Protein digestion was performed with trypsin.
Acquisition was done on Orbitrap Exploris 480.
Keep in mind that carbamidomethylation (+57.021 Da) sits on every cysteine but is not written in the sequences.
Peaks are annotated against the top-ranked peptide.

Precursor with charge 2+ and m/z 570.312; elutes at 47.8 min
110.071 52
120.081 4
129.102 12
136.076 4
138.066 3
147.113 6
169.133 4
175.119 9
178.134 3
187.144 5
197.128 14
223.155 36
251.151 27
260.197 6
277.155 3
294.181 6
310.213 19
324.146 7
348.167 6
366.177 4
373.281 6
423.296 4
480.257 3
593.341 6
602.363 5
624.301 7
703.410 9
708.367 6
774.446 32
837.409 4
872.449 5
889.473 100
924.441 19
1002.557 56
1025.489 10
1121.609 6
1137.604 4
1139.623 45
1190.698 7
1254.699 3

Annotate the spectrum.
y1	175.12
y5	602.36
y6	703.41
y7	774.45
y8	889.47
y9	1002.56
b2	251.15
b3	366.18
y8-17	872.45
b3-18	348.17
a2	223.16
precursor	1139.62
imm. H	110.07

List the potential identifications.
HLDATTVLNR (prob. 99%)